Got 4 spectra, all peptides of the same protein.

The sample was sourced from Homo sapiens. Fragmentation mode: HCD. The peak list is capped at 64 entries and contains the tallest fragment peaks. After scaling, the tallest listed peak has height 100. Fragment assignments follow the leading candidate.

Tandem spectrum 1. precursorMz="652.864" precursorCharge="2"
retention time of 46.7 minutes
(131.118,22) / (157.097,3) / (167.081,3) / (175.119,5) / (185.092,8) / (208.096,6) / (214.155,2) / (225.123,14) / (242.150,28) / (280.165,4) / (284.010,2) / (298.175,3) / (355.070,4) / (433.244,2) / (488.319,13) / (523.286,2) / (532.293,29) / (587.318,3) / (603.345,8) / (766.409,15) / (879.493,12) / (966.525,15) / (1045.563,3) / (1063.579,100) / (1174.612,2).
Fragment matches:
  1063.579 y9
  532.293 y9²⁺
  242.150 b2
  766.409 y6
  966.525 y8
  225.123 b2-NH3
  488.319 y4
  879.493 y7
  603.345 y5
  185.092 internal-PS
  175.119 y1
  280.165 internal-PSL-H2O
  1045.563 y9-H2O
  298.175 internal-PSL
  157.097 internal-PS-CO
  587.318 y10-H2O²⁺
  167.081 internal-PS-H2O
  214.155 a2
  1174.612 y10-NH3
  523.286 y9-H2O²⁺
Best hit: LQPSLYDSIIR
Confidence: 0.99
Other candidates: n/a

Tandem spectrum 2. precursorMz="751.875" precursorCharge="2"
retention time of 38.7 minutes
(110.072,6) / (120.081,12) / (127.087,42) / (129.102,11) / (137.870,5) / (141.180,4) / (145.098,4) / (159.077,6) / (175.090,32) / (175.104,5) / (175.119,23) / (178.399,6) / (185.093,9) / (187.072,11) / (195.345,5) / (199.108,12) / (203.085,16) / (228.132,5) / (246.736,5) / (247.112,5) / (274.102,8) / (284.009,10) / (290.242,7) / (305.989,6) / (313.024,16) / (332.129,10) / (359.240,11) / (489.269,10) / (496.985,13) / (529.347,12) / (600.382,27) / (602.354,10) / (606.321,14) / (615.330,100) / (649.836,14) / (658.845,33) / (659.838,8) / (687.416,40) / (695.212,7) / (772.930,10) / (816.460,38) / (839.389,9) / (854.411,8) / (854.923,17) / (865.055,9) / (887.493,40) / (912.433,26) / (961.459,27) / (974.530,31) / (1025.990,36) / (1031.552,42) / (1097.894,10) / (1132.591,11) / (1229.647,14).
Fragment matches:
  615.330 y13²⁺
  1031.552 y11
  887.493 y9
  687.416 y7
  816.460 y8
  658.845 y14²⁺
  974.530 y10
  600.382 y6
  175.119 y1
  649.836 y14-H2O²⁺
  1229.647 y13
  606.321 y13-H2O²⁺
  199.108 internal-PT
  529.347 y5
  1132.591 y12
  187.072 b2
  359.240 y3
  185.093 internal-SP
  274.102 b3
  159.077 a2
Best hit: GESPTGSAESAGIALR
Confidence: 0.99
Other candidates: n/a

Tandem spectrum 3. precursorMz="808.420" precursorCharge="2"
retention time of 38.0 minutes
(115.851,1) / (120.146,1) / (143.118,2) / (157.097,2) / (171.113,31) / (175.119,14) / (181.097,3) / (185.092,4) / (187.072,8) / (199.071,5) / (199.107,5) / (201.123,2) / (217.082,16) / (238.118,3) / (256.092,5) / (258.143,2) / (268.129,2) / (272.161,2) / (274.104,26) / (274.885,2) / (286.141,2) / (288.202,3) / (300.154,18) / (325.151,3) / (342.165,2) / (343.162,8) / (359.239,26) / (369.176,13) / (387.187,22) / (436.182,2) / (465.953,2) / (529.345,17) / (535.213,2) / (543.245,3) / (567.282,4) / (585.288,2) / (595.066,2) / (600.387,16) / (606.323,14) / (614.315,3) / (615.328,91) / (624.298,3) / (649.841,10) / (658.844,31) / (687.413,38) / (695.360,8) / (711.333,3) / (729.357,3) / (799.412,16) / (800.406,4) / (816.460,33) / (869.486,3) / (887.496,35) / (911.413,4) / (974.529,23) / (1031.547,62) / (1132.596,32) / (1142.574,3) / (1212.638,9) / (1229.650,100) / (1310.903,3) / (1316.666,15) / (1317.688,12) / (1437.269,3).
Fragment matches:
  1229.650 y13
  615.328 y13²⁺
  1031.547 y11
  687.413 y7
  887.496 y9
  816.460 y8
  1132.596 y12
  171.113 b2
  658.844 y14²⁺
  359.239 y3
  274.104 internal-GES
  974.529 y10
  387.187 b4
  300.154 b3
  529.345 y5
  799.412 p-H2O²⁺
  217.082 internal-ES
  600.387 y6
  175.119 y1
  606.323 y13-H2O²⁺
  369.176 b4-H2O
  649.841 y14-H2O²⁺
  343.162 internal-SPTG
  187.072 internal-GE
  199.071 internal-ES-H2O
  256.092 internal-GES-H2O
  199.107 internal-PT
  185.092 internal-SP
  567.282 b6-H2O
  911.413 b10-H2O
  543.245 internal-PTGSAE
  181.097 internal-PT-H2O
  711.333 b8-H2O
  869.486 y9-H2O
  288.202 y2
  624.298 b7-H2O
  585.288 b6
  286.141 internal-SPT
  272.161 a3
  268.129 internal-SPT-H2O
  157.097 internal-SP-CO
  143.118 a2
Best hit: LGESPTGSAESAGIALR
Confidence: 0.99
Other candidates: n/a

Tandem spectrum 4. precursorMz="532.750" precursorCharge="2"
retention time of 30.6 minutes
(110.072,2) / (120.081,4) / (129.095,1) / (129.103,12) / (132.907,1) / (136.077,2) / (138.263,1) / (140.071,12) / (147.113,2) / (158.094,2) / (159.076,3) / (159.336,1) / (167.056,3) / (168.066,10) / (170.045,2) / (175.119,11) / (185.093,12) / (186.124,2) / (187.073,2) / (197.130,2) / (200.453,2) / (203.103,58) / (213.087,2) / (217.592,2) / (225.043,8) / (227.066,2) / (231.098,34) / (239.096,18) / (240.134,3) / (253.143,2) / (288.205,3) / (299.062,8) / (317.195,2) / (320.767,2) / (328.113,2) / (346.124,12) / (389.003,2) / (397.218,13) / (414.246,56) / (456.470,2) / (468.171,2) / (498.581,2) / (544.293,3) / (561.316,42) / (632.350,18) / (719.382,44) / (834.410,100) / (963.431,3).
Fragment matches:
  834.410 y8
  203.103 a2
  414.246 y4
  719.382 y7
  561.316 y5
  231.098 b2
  632.350 y6
  397.218 y4-NH3
  346.124 b3
  175.119 y1
  120.081 immonium F
  159.076 internal-SA
  544.293 y5-NH3
  240.134 internal-PAA
  328.113 b3-H2O
  317.195 y3
  213.087 b2-H2O
  158.094 y1-NH3
Best hit: TEDSAFPAAR
Confidence: 0.90
Other candidates: n/a

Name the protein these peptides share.
Chloride channel protein 2 (CLCN2, P51788).

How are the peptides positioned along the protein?
LQPSLYDSIIR (548-558), TEDSAFPAAR (679-688), LGESPTGSAESAGIALR (709-725), GESPTGSAESAGIALR (710-725).

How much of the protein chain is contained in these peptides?
38 of 898 residues covered (4%).